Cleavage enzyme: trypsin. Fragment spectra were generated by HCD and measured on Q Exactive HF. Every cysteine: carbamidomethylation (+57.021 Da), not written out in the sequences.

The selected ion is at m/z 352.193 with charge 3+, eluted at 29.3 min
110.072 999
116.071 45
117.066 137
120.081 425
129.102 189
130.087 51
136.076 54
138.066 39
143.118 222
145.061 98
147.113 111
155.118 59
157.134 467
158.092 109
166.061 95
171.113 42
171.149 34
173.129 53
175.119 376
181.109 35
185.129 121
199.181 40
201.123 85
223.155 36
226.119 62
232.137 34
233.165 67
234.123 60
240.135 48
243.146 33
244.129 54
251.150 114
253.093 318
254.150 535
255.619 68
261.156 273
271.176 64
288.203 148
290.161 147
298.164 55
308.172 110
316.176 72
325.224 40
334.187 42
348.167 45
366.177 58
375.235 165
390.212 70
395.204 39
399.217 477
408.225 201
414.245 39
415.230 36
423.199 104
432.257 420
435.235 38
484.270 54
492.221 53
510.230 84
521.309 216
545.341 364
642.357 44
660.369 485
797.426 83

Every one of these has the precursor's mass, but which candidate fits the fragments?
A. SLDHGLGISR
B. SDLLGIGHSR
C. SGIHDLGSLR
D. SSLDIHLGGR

SGIHDLGSLR, choice C. Matched b and y ion counts: 8 for A, 3 for B, 13 for C and 3 for D.

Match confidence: 0.99
Fragment matches: 175.12 = y1; 288.20 = y2; 375.24 = y3; 432.26 = y4; 545.34 = y5; 660.37 = y6; 797.43 = y7; 399.22 = y7++; 484.27 = y9++; 145.06 = b2; 395.20 = b4; 510.23 = b5; 255.62 = b5++; 158.09 = y1-NH3; 271.18 = y2-NH3; 414.25 = y4-H2O; 415.23 = y4-NH3; 642.36 = y6-H2O; 390.21 = y7-H2O++; 240.14 = b3-H2O; 492.22 = b5-H2O; 117.07 = a2; 143.12 = int GI-CO; 171.11 = int GI; 173.13 = int SL-CO; 201.12 = int SL; 223.16 = int IH-CO; 251.15 = int IH; 253.09 = int HD; 308.17 = int GIH; 366.18 = int IHD; 423.20 = int GIHD; 110.07 = immonium H